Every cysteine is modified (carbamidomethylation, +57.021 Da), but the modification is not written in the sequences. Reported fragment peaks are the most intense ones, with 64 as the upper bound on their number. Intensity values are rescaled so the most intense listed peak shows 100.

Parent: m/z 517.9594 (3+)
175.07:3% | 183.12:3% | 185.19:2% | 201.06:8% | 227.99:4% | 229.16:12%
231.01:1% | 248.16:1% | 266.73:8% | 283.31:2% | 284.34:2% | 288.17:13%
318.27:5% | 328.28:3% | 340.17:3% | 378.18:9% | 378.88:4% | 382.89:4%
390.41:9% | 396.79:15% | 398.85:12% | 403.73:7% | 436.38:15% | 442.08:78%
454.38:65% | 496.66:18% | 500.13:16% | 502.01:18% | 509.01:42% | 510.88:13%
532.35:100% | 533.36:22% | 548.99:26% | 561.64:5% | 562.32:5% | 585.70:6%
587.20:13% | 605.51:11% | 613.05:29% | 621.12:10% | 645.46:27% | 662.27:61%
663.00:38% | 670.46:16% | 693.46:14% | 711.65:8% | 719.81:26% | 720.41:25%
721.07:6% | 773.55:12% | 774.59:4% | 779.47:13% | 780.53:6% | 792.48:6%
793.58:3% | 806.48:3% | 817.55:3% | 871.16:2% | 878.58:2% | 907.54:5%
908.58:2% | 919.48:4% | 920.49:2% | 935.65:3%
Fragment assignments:
175.07,y1
532.35,y4
266.73,y4++
645.46,y5
773.55,y6
548.99,y9++
613.05,y10++
662.27,y11++
442.08,y11+++
719.81,y12++
229.16,b2
328.28,b3
779.47,b7
390.41,b7++
907.54,b8
454.38,b8++
510.88,b9++
502.01,b9-H2O++
533.36,y4 iso1
774.59,y6 iso1
780.53,b7 iso1
908.58,b8 iso1
Likeliest peptide: IDVKGEHQLPLFR
Estimated probability: 99%
Mods: none | Mass error: -0.3 ppm | Explained intensity: 59% | Backbone bonds with an ion: 8 of 12 | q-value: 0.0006 | Protein match: Glutathione peroxidase homolog BsaA (bsaA, P64290) | Protein positions: 96-108 | Species: Staphylococcus aureus | Residues whose order the peaks leave open: G5-H7, P10-F12

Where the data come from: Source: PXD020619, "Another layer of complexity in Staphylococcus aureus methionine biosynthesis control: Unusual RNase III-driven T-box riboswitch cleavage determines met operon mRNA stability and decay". Sample from Staphylococcus aureus subsp. aureus str. Newman. Recorded for this sample: strain: Newman; material: cells; medium: chemically defined medium without methionine; treatment: methionine addition after methionine deprivation; dose: 10 mM methionine. Cleavage enzyme: trypsin. The fragment scans are low resolution (about ±0.5 m/z).